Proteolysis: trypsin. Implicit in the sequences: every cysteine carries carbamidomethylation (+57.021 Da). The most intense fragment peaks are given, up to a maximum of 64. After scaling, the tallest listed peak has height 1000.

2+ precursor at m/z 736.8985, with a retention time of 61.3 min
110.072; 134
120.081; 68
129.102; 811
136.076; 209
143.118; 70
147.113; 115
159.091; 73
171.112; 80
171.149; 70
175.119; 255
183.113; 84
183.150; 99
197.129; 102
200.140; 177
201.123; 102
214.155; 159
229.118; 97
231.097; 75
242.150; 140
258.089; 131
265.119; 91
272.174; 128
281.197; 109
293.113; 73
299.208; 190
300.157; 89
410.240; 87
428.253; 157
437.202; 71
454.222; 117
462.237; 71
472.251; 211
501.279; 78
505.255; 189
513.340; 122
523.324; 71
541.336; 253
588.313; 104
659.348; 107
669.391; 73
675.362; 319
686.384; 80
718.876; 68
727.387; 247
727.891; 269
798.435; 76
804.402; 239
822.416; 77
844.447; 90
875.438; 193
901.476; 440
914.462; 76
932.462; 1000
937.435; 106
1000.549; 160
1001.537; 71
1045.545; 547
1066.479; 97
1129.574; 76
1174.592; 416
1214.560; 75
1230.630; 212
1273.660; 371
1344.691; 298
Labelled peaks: 143.12: int. AV-CO; 171.11: int. AV; 175.12: y1; 183.11: b2-NH3; 200.14: b2; 201.12: int. VE-CO; 229.12: int. VE; 242.15: int. LGA; 281.20: b3-H2O; 299.21: b3; 300.16: int. AVE; 410.24: b4-H2O; 428.25: b4; 505.26: y4; 513.34: a5; 523.32: b5-H2O; 541.34: b5; 669.39: b7; 675.36: y6; 727.89: precursor-H2O++; 798.44: b8; 804.40: y7; 875.44: y8; 914.46: y9-H2O; 932.46: y9; 1045.55: y10; 1174.59: y11; 1273.66: y12; 1344.69: y13
Ranked matches: {"KAVELGAEGIGLCR": "confident, 99%"}
Monoisotopic mass: 1471.7817 Da
Share of listed intensity explained: 56%
Bonds covered: 10 of 13
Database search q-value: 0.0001
Stretches of unproven order: G9-I10, G11-C13